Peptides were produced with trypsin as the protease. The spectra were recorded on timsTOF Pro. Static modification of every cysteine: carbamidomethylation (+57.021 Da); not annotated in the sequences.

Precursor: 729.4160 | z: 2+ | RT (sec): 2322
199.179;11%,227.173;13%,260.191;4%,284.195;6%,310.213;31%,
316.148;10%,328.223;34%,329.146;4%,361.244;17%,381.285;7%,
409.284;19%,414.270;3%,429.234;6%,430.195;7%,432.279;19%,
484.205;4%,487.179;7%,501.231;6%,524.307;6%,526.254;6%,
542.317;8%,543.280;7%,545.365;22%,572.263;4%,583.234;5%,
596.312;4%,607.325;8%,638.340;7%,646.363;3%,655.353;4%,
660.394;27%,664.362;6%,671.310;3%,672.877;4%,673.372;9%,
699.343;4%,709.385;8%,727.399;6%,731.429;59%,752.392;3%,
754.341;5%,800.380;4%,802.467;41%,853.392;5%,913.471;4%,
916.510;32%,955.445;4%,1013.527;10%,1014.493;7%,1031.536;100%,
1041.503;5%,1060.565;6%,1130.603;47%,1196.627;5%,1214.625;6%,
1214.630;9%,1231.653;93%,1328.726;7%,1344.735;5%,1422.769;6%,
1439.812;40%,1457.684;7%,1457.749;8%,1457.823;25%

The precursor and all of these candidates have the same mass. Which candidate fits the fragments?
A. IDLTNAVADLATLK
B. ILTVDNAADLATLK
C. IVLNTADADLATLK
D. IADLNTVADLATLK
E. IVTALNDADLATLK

Answer: B
How many b and y ions match? 9 for A, 16 for B, 9 for C, 9 for D and 9 for E.

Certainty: 0.99
Fragment annotation:
| m/z | ion |
|---|---|
| 199.179 | a2 |
| 227.173 | b2 |
| 310.213 | b3-H2O |
| 316.148 | internal TVD |
| 328.223 | b3 |
| 329.146 | internal VDN |
| 361.244 | y3 |
| 409.284 | b4-H2O |
| 414.270 | y4-H2O |
| 429.234 | internal LTVD |
| 430.195 | internal TVDN |
| 432.279 | y4 |
| 524.307 | b5-H2O |
| 542.317 | b5 |
| 545.365 | y5 |
| 607.325 | y12-H2O(2+) |
| 660.394 | y6 |
| 664.362 | y13-NH3(2+) |
| 672.877 | y13(2+) |
| 709.385 | b7-H2O |
| 727.399 | b7 |
| 731.429 | y7 |
| 802.467 | y8 |
| 916.510 | y9 |
| 1013.527 | y10-H2O |
| 1031.536 | y10 |
| 1130.603 | y11 |
| 1214.625 | y12-NH3 |
| 1231.653 | y12 |
| 1344.735 | y13 |
| 1457.823 | parent |